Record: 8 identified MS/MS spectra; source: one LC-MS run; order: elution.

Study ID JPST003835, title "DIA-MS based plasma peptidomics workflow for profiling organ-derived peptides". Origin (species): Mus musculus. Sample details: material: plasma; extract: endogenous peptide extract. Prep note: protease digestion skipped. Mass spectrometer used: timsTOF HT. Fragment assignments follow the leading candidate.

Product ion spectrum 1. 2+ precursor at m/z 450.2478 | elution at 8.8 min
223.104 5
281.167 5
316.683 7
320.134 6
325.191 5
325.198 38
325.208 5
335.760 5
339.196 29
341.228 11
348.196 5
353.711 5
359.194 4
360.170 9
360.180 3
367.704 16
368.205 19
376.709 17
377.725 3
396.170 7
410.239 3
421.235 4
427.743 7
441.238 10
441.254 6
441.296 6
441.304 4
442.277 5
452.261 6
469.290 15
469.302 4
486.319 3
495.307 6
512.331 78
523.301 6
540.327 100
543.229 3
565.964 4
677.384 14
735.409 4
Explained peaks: {"y2": 223.104, "y3": 360.170, "b3": 341.228, "b4": 469.290, "b5": 540.327, "b6": 677.384, "b6 2+": 339.196, "b7 2+": 367.704, "b4-NH3": 452.261, "b5-NH3": 523.301, "b7-NH3 2+": 359.194, "a4": 441.296, "a5": 512.331, "prec-H2O 2+": 441.238}
Match: RLAQAHGF
Probability: 0.95
Modified residues: none; Calculated mass: 898.4773 Da; Matched intensity: 63%; Residues whose order the peaks leave open: R1-A3

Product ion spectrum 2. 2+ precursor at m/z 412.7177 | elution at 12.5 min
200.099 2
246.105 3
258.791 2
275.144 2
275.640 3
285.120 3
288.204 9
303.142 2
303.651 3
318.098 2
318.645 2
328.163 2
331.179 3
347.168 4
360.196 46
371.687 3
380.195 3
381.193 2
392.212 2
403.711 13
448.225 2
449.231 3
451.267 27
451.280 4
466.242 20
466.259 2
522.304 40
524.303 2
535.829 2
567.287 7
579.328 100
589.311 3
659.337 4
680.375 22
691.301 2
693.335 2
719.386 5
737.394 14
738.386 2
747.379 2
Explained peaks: {"y2": 288.204, "y3": 451.267, "y4": 522.304, "y5": 579.328, "y6": 680.375, "y7": 737.394, "b3": 246.105, "b7": 693.335, "b7 2+": 347.168, "y7-H2O": 719.386, "y7-H2O 2+": 360.196, "b4-H2O": 285.120, "prec-H2O 2+": 403.711}
Match: SGTGAYRL
Probability: 0.99
Modified residues: none; Calculated mass: 823.4188 Da; Matched intensity: 76%; Residues whose order the peaks leave open: none

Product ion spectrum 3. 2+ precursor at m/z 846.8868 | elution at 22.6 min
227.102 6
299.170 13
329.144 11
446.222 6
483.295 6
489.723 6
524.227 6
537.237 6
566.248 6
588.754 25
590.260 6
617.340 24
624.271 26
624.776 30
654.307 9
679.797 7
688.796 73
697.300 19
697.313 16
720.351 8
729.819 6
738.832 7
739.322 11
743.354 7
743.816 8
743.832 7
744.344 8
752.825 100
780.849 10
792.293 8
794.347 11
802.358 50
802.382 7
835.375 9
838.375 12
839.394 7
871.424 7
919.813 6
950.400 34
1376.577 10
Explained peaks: {"y4": 446.222, "y7": 743.354, "b5": 617.340, "b6": 720.351, "b7": 835.375, "b8": 950.400, "b9 2+": 524.227, "b10 2+": 588.754, "b11 2+": 624.271, "b12": 1376.577, "b12 2+": 688.796, "b13 2+": 752.825, "b14 2+": 802.358, "y3-H2O": 299.170, "b12-H2O 2+": 679.797, "b13-H2O 2+": 743.816, "prec-NH3 2+": 838.375, "internal-PE": 227.102, "internal-AEQ": 329.144, "internal-PEAEQV": 654.307, "b11 2+ isotope": 624.776}
Match: FRELACDDPEAEQVA
Probability: 0.99
Modified residues: none; Calculated mass: 1691.7461 Da; Matched intensity: 75%; Residues whose order the peaks leave open: F1-A5

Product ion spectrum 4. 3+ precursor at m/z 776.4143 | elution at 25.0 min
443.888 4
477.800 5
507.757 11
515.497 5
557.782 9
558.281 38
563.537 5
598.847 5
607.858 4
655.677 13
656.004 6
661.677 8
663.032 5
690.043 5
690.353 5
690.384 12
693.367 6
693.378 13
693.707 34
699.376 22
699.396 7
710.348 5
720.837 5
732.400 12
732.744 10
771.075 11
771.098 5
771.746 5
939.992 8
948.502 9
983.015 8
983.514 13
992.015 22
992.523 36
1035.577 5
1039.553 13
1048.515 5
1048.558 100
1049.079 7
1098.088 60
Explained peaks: {"b9 2+": 557.782, "b17 2+": 948.502, "b18 2+": 992.015, "b19 2+": 1048.558, "b20 2+": 1098.088, "b17-NH3 2+": 939.992, "b18-H2O 2+": 983.015, "b18-NH3 2+": 983.514, "b19-H2O 2+": 1039.553, "b18 2+ isotope": 992.523}
Match: FEKTHEQLTPLVRSAGTSLVN
Probability: 0.90
Modified residues: none; Calculated mass: 2326.2281 Da; Matched intensity: 49%; Residues whose order the peaks leave open: F1-T9, P10-T17

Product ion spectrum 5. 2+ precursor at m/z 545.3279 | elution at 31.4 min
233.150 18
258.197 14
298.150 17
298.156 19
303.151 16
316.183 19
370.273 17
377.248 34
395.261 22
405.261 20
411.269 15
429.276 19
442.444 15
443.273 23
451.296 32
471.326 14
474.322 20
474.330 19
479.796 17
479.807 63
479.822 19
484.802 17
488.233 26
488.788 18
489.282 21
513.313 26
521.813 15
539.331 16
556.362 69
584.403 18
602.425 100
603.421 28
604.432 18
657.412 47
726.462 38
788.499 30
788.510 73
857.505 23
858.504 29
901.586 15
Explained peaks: {"y2": 233.150, "y4": 474.330, "y5": 602.425, "y6": 788.499, "y7": 901.586, "y7 2+": 451.296, "y8 2+": 479.807, "b4": 488.233, "b7": 857.505, "internal-WKK": 443.273, "internal-KKLT": 471.326, "internal-IWKK": 556.362}
Match: MGIWKKLTL
Probability: 0.99
Modified residues: none; Calculated mass: 1088.6416 Da; Matched intensity: 40%; Residues whose order the peaks leave open: K6-L7, T8-L9

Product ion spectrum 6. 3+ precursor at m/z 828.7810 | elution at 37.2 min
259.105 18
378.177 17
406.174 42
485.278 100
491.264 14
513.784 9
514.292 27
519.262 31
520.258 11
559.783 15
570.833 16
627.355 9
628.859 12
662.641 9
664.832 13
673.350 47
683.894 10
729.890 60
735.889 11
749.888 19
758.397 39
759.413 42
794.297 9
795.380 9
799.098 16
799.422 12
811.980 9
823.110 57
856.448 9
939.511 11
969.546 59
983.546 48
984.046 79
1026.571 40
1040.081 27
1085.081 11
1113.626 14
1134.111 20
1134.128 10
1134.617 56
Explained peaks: {"y7": 759.413, "y9": 969.546, "y9 2+": 485.278, "y10": 1026.571, "y10 2+": 513.784, "y12 2+": 627.355, "y13 2+": 683.894, "y18 2+": 983.546, "y19 2+": 1040.081, "y20 2+": 1113.626, "b3": 259.105, "b4": 406.174, "b5": 519.262, "b10 2+": 559.783, "b12 2+": 673.350, "b13 2+": 729.890, "b14 2+": 758.397, "b21 2+": 1134.111, "b12-NH3 2+": 664.832, "b14-NH3 2+": 749.888, "a4": 378.177, "a5": 491.264, "prec-NH3 3+": 823.110, "y18 2+ isotope": 984.046}
Match: SGNFIDQTRVLNLGPITRQGVQA
Probability: 0.90
Modified residues: none; Calculated mass: 2483.3245 Da; Matched intensity: 78%; Residues whose order the peaks leave open: S1-N3, D6-V10, P15-I16, T17-V21, Q22-A23

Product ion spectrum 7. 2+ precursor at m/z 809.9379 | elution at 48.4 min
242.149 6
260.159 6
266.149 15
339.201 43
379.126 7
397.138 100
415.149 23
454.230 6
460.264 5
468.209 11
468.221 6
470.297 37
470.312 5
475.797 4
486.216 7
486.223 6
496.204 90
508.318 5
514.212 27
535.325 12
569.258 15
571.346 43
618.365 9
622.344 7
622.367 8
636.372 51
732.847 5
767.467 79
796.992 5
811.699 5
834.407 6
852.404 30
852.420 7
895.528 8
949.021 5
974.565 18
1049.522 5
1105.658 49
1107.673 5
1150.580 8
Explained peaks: {"y2": 260.159, "y4": 470.297, "y5": 571.346, "y7": 767.467, "y8": 895.528, "y10": 1105.658, "b4": 415.149, "b5": 514.212, "b8": 852.404, "y2-H2O": 242.149, "b4-H2O": 397.138, "b5-H2O": 496.204, "b8-H2O": 834.407, "a5": 486.216, "internal-PLQ": 339.201, "internal-PLQPV": 535.325, "internal-PLQPVT": 636.372}
Match: DDPSVPLQPVTPLQL
Probability: 0.99
Modified residues: none; Calculated mass: 1617.8614 Da; Matched intensity: 78%; Residues whose order the peaks leave open: D1-S4, P6-L7, P9-V10, P12-L13, Q14-L15

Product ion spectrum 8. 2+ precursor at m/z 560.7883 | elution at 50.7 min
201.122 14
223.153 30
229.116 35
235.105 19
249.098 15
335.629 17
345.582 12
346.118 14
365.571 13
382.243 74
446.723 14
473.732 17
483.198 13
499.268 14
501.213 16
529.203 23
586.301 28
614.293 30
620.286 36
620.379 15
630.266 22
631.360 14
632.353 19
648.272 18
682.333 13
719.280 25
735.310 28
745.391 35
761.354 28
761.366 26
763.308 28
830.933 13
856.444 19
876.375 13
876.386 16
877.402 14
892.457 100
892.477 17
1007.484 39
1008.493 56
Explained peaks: {"y3": 382.243, "y6": 745.391, "y7": 892.457, "y7 2+": 446.723, "y8": 1007.484, "b2": 229.116, "b7": 876.386, "a2": 201.122, "internal-FTHL": 499.268}
Match: IDFDFTHLL
Probability: 0.99
Modified residues: none; Calculated mass: 1119.5601 Da; Matched intensity: 34%; Residues whose order the peaks leave open: D4-T6